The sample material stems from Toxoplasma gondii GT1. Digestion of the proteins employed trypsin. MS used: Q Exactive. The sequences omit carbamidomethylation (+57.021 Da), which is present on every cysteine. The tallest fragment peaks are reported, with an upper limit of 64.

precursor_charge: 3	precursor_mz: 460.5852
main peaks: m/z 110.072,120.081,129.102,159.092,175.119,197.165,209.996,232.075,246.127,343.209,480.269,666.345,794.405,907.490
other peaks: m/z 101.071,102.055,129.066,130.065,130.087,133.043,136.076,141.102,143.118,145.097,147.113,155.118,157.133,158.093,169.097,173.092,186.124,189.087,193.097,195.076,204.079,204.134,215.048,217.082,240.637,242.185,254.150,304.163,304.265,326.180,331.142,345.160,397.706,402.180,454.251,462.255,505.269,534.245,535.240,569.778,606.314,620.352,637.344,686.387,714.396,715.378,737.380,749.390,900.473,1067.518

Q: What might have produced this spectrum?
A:
  KIACIGAWHPAR (prob. 0.99)

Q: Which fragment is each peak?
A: 101.071 internal GA-28, 110.072 immonium H, 129.066 internal GA, 133.043 immonium C(cam), 141.102 internal PA-28, 158.093 y1-17, 159.092 immonium W, 169.097 internal PA, 175.119 y1, 204.079 internal AC-28, 232.075 internal AC, 240.637 y4^2+, 242.185 b2, 326.180 y3-17, 331.142 internal CIG, 343.209 y3, 345.160 internal IAC, 397.706 y7^2+, 402.180 internal ACIG, 454.251 y8^2+, 462.255 y4-18, 480.269 y4, 569.778 y10^2+, 666.345 y5, 714.396 b7, 737.380 y6, 794.405 y7, 900.473 b8, 907.490 y8, 1067.518 y9

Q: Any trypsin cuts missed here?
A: 1, on the C-terminal side of K1.

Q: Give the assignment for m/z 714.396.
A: m/z 714.396 corresponds to b7, i.e. the first 7 residues (KIACIGA), charge 1+.

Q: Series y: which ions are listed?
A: y1, y3, y4, y5, y6, y7, y8, y9 and y10.

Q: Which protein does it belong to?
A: Ribosomal protein RPL3 (TGGT1_227360, A0A125YQV1), residues 247 to 258.